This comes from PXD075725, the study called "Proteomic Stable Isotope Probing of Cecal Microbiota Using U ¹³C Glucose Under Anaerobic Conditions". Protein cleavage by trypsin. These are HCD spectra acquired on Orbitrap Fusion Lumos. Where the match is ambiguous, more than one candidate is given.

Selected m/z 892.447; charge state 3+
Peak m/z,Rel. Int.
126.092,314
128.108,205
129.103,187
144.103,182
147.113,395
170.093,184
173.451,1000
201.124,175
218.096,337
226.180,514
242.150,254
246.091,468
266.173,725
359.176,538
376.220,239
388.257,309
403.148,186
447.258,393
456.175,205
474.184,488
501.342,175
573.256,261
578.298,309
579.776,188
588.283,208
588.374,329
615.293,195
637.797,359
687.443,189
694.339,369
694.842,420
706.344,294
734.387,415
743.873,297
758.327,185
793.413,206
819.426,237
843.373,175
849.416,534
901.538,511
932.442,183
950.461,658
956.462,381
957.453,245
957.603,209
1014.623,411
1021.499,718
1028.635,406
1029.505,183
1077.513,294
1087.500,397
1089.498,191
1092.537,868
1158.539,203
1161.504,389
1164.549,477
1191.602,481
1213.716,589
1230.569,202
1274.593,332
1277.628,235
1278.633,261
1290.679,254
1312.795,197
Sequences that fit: {"APSPMEMVLMAAGGC(cam)SAIDVVSILQK": "strong, 90%"}
Bond coverage: 11 of 25; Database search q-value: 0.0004; Precursor neutral mass: 2674.319 Da; Residues whose order the peaks leave open: A1-V8, A12-A17, D19-V20, L24-Q25
Matched peaks:
147.113,y1
388.257,y3
501.342,y4
588.374,y5
687.443,y6
901.538,y8
1014.623,y9
843.373,b8
956.462,b9
1087.500,b10
1158.539,b11
129.103,y1-18
Probable second peptide in the scan: NMITGAAQMDGAILVVAATDGVMAQTK, 3+, precursor 893.12. Ions: b2 246.091, b3 359.176, y3 376.220, y4 447.258, y5 578.298, b6 588.283, y7 734.387, y8 849.416, y9 950.461, y10 1021.499, y11 1092.537, b12 1161.504, y12 1191.602, b13 1274.593, y13 1290.679